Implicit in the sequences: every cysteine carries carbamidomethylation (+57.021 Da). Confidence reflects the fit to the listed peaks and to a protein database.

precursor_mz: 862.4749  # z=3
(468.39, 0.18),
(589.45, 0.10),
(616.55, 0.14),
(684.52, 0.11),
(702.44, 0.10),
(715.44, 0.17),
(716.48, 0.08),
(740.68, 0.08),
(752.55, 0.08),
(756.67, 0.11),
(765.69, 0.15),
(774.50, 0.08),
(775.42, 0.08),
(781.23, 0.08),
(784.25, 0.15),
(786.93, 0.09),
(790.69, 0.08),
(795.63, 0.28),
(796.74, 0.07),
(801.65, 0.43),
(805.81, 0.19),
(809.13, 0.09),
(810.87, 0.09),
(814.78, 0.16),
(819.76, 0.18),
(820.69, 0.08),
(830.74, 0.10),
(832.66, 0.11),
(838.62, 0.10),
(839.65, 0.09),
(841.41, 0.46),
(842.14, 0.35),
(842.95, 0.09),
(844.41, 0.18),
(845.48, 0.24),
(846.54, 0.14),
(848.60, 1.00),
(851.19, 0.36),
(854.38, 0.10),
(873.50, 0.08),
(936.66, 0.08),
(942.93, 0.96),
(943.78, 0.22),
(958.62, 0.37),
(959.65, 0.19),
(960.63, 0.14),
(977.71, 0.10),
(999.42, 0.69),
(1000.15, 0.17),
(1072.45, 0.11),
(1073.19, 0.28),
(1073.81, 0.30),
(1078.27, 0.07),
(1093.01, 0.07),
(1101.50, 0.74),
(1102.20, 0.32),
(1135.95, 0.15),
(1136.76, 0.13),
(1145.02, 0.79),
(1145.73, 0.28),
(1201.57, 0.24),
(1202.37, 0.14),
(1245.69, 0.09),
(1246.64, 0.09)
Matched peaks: 616.55 = y7 | 715.44 = y8 | 844.41 = y9 | 958.62 = y10 | 1245.69 = y13 | 942.93 = y18 2+ | 999.42 = y19 2+ | 1072.45 = y20 2+ | 1101.50 = y21 2+ | 1145.02 = y22 2+ | 589.45 = b6 | 702.44 = b7 | 873.50 = b8 | 814.78 = b15 2+ | 1078.27 = b20 2+ | 684.52 = b7-H2O | 716.48 = y8 13C | 959.65 = y10 13C | 1246.64 = y13 13C
Interpretation: ALLSGFLK[Carbamyl]PRVDSTVNEVNAGGVAK (confidence 85%)
Formula: C113H189N33O36
Theoretical neutral mass: 2584.3973 Da
Precursor error: +2.2 ppm
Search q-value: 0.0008
From protein: D-3-phosphoglycerate dehydrogenase (serA, P35136)
Precursor neutral mass: 2584.403 Da

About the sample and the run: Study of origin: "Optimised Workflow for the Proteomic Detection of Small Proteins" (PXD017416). Sample origin: Bacillus subtilis subsp. subtilis str. 168. Recorded for this sample: strain: 168 trp+; material: cells; extract: Lys-C digest; method: LTQ Orbitrap Elite, CID. Fragmentation technique: CID. Expect fragment mass errors of up to 0.5 m/z.